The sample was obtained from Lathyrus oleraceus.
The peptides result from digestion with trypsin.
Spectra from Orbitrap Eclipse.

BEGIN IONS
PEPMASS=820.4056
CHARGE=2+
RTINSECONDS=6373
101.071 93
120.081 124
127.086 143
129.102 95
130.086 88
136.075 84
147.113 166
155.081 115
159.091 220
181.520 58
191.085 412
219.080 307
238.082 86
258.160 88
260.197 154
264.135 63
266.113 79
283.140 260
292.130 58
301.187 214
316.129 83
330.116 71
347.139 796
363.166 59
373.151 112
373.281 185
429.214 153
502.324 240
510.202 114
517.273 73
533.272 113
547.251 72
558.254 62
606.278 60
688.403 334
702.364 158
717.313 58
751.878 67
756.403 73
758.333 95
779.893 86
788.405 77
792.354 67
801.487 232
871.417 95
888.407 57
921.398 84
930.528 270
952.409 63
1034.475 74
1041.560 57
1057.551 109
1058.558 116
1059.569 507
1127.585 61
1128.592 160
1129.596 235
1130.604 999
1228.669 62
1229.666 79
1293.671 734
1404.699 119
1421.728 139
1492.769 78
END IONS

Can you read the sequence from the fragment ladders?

Converting the precursor at m/z 820.4056 (2+) to neutral mass gives 1638.797 Da.

y-ion ladder, read starting at the C-terminus, from H2O plus a proton (19.018):
y1 147.113: +128.095 = K
y2 260.197: +113.084 = L/I
y3 373.281: +113.084 = L/I
y4 502.324: +129.043 = E
y5 688.403: +186.079 = W
y6 801.487: +113.084 = L/I
y7 930.528: +129.041 = E
y8 1059.569: +129.041 = E
y9 1130.604: +71.035 = A
y10 1293.671: +163.067 = Y
y11 1421.728: +128.057 = Q
y12 1492.769: +71.041 = A
From the last y ion up to MH+: 147.03 = M(+15.99)

b ions read from the N-terminal end; the starting point is a proton (1.007):
b2 219.080: +218.073 = possibly A + M(+15.99), or M + S
b3 347.139: +128.059 = Q
b4 510.202: +163.063 = Y
b 952.409: +442.207 = a gap of unknown composition

Record: peptide M[+15.9949]AQYAEELWELLK, matched; mass 1638.796 Da, calculated. Telling L from I takes more than these masses.

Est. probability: 99%
Annotation: y1 (147.11), y2 (260.20), y3 (373.28), y4 (502.32), y5 (688.40), y6 (801.49), y7 (930.53), y8 (1059.57), y9 (1130.60), y10 (1293.67), y11 (1421.73), y12 (1492.77), b2 (219.08), b3 (347.14), b4 (510.20), b8 (952.41), y1-H2O (129.10), y1-NH3 (130.09), y8-H2O (1041.56), y11-NH3 (1404.70), y11-H2O++ (702.36), b2-CH4SO (155.08), b3-CH4SO (283.14), b8-CH4SO (888.41), a2 (191.09), precursor-CH4SO++ (788.41), int(QY-CO) (264.14), int(QY) (292.13), int(WE) (316.13), int(AQY) (363.17), int(ELW) (429.21), int(EELW) (558.25), Q immonium (101.07), Y immonium (136.08), W immonium (159.09)